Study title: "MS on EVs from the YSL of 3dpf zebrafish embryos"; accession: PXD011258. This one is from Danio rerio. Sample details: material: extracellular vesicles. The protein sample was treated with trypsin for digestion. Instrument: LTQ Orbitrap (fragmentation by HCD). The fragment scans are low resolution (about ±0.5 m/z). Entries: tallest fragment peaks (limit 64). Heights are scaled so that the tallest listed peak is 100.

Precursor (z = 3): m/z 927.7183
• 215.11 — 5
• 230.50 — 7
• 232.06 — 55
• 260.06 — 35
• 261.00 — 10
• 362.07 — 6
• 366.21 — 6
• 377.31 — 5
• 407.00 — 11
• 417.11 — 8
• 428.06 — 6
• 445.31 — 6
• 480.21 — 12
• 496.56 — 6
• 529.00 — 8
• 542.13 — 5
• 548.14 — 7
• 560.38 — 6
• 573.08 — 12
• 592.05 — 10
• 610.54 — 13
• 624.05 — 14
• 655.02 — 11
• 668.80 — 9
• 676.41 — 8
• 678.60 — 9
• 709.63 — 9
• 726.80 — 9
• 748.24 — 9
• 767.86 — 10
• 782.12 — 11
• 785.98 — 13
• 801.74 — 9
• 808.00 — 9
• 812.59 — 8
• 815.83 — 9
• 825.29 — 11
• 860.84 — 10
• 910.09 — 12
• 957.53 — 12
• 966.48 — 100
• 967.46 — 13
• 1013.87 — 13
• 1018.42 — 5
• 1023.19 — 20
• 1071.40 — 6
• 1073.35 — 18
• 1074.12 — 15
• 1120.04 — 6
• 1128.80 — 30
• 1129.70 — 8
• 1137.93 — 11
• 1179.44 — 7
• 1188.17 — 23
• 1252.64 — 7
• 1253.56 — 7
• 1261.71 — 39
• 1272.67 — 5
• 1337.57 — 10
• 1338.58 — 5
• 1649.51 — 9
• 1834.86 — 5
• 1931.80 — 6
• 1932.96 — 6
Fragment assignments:
- 966.48: y17^2
- 232.06: a2
- 1261.71: y22^2
- 260.06: b2
- 1128.80: y20-18^2 or y20-17^2
- 1188.17: y21^2
- 1023.19: y18^2
- 1073.35: y19^2
- 1013.87: y18-18^2
- 957.53: y17-18^2
- 480.21: a4
- 407.00: b3
- 825.29: y14^2
- 1137.93: y20^2
- 1337.57: y11
- 815.83: y14-18^2
- 748.24: y6
- 548.14: y4
- 1252.64: y22-18^2
- 1932.96: y17 M+1
- 496.56: y8^2
- 1931.80: y17
- 1834.86: y16
- 1338.58: y11 M+1
Ranked matches:
1) C[Carbamidomethyl]VFTQTLPDASSHTEDEDAEDEER	0.99
PTMs: carbamidomethylation on C1; Formula: C112H169N31O50S; Mass error: -0.9 ppm; Matched intensity: 57%; Backbone bonds with an ion: 12 of 23; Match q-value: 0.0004; From protein: Transducin beta-like protein 3 (tbl3, Q5U3Q5); Location: 279-302; Measured neutral mass: 2780.133 Da; Residues the ladder does not order: C1-V2, D9-A10, S11-H13, T14-D16, E17-D18, A19-E20, D21-R24